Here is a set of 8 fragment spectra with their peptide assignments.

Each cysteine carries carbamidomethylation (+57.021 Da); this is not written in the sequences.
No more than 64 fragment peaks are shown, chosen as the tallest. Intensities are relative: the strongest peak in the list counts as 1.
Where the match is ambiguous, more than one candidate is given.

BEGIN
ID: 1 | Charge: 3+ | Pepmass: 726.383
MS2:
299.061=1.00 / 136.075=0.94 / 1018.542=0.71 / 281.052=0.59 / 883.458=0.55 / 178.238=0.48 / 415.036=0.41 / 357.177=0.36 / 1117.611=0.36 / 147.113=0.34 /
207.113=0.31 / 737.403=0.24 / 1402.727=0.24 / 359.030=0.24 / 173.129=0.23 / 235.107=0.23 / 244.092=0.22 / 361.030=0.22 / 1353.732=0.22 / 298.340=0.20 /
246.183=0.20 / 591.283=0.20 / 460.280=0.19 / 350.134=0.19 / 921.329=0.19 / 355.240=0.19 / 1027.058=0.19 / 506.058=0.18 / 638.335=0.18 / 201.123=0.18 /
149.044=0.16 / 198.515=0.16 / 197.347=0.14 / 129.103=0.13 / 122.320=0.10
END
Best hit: YADQLIAEGVVTAEEVKDVK
How sure: probable, 90%
Peak annotations: 136.075 imm. Y | 1018.542 y9 | 357.177 DQL internal | 1117.611 y10 | 147.113 y1 | 207.113 a2 | 737.403 y14^2 | 1402.727 y13 | 235.107 b2 | 246.183 y2 | 591.283 b5 | 350.134 b3 | 129.103 y1-H2O

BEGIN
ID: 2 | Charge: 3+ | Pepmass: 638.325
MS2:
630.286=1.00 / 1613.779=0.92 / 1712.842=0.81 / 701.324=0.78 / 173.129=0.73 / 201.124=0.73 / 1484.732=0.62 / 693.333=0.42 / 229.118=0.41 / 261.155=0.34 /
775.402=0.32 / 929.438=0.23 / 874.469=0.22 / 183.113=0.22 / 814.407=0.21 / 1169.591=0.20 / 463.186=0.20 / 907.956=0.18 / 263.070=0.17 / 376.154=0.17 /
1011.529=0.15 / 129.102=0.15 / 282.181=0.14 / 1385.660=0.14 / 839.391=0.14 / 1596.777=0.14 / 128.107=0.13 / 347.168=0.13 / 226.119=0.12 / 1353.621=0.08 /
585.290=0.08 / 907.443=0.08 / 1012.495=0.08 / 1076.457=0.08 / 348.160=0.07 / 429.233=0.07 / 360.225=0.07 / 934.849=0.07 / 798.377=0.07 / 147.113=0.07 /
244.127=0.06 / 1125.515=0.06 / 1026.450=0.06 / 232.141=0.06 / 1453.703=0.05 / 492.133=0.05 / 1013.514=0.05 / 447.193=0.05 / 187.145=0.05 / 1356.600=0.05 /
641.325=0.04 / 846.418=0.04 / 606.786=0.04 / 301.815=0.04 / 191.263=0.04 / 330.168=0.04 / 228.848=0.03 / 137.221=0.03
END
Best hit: VTVEVSEGTHVSEQAVNK
How sure: secure, 99%
Peak annotations: 1613.779 y15 | 1712.842 y16 | 173.129 a2 | 201.124 b2 | 1484.732 y14 | 693.333 y13^2 | 229.118 VE internal | 261.155 y2 | 775.402 y7 | 874.469 y8 | 183.113 b2-H2O | 1169.591 y11 | 1011.529 y9 | 129.102 y1-H2O | 282.181 b3-H2O | 1385.660 y13 | 1596.777 y15-NH3 | 585.290 y11^2 | 907.443 y17^2 | 429.233 b4 | 360.225 y3 | 798.377 y15-H2O^2 | 147.113 y1 | 244.127 y2-NH3 | 330.168 TVE internal

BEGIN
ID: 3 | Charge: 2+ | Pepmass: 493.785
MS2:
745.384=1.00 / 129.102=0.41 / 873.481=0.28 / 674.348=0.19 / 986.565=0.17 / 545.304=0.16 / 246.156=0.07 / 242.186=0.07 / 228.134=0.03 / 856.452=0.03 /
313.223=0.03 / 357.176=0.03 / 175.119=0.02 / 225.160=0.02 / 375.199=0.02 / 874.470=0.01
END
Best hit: LKAEGIEAR
How sure: secure, 99%
Peak annotations: 745.384 y7 | 873.481 y8 | 674.348 y6 | 986.565 precursor | 545.304 y5 | 246.156 y2 | 242.186 b2 | 856.452 y8-NH3 | 313.223 b3 | 175.119 y1 | 225.160 b2-NH3 | 375.199 y3

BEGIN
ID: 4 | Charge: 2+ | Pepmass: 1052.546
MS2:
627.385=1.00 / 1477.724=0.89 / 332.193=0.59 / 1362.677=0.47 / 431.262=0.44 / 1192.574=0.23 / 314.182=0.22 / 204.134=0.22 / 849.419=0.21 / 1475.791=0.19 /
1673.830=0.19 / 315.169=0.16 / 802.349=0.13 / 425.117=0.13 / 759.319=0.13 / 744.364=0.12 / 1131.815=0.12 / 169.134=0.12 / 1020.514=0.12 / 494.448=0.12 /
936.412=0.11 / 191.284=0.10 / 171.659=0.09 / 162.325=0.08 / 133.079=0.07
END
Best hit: LAVCANPSHLEAVDPVVQGK
How sure: probable, 90%
Peak annotations: 627.385 y6 | 1477.724 b14 | 332.193 y3 | 1362.677 b13 | 431.262 y4 | 1192.574 b11 | 314.182 y3-H2O | 204.134 y2 | 1475.791 y14 | 1673.830 b16 | 315.169 y3-NH3

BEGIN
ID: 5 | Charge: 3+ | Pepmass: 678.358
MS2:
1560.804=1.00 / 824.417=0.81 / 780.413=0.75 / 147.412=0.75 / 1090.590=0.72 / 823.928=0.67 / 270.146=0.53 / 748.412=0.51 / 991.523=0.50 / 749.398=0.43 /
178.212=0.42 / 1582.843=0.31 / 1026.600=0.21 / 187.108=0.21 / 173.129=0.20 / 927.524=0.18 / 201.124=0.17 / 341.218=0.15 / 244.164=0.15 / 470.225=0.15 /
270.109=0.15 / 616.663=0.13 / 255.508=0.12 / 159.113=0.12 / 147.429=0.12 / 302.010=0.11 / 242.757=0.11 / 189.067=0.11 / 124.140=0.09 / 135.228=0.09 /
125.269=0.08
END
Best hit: LSSVSPGDTVVIEGM[+15.9949]KLER
How sure: probable, 90%
Peak annotations: 780.413 y14^2 | 1090.590 y9 | 823.928 y15^2 | 270.146 b3-H2O | 748.412 y14-CH4SO^2 | 991.523 y8 | 749.398 y6 | 1582.843 y15-CH4SO | 1026.600 y9-CH4SO | 173.129 a2 | 927.524 y8-CH4SO | 201.124 b2 | 470.225 PGDTV internal | 270.109 PGD internal

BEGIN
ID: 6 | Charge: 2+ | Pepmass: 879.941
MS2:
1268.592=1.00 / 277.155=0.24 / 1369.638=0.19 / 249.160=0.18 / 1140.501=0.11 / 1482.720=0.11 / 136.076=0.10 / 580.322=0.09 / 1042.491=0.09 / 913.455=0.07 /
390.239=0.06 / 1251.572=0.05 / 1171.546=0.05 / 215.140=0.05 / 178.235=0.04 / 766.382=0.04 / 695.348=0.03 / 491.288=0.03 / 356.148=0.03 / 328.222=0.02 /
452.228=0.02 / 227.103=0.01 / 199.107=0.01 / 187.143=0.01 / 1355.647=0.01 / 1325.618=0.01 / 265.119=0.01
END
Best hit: YLLTPEEFADYNRK
How sure: secure, 99%
Peak annotations: 1268.592 y10 | 277.155 b2 | 1369.638 y11 | 249.160 a2 | 1482.720 y12 | 136.076 imm. Y | 580.322 y4 | 1042.491 y8 | 913.455 y7 | 390.239 b3 | 1251.572 y10-NH3 | 1171.546 y9 | 215.140 LT internal | 766.382 y6 | 695.348 y5 | 491.288 b4 | 356.148 PEE internal | 328.222 LLT internal | 227.103 PE internal | 199.107 TP internal | 187.143 LT-CO internal

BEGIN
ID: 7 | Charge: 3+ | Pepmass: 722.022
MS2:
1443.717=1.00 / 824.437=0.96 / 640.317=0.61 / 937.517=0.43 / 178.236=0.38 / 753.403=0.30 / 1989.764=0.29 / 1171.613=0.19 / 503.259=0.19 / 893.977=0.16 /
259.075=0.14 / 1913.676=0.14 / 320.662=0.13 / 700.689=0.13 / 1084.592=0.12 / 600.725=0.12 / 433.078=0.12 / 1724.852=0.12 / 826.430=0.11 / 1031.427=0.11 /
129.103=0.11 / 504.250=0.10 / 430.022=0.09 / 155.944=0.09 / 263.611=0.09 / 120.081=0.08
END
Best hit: SREAM[+15.9949]ESSVSFLALHEQAR
How sure: probable, 90%
Peak annotations: 824.437 y7 | 640.317 y5 | 937.517 y8 | 753.403 y6 | 1171.613 y10 | 503.259 y4 | 320.662 y5^2 | 700.689 precursor-CH4SO^3 | 1084.592 y9 | 120.081 imm. F

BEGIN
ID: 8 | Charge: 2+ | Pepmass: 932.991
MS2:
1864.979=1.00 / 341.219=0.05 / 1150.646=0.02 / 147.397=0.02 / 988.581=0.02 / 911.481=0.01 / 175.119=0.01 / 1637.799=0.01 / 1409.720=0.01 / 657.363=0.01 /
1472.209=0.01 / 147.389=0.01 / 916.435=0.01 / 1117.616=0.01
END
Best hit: ARDIYEEAIQTVTTVR
How sure: probable, 90%
Peak annotations: 1864.979 precursor | 988.581 y9 | 175.119 y1 | 1409.720 y12 | 1117.616 y10

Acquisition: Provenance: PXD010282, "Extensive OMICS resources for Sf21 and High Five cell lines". Species listed for the study: Spodoptera frugiperda and Trichoplusia ni. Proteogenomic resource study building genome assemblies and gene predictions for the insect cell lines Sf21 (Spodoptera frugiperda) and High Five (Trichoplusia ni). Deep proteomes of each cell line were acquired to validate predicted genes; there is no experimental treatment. Peptides were generated by digestion with trypsin. The software merged each recognised isotope cluster into one peak at charge 1.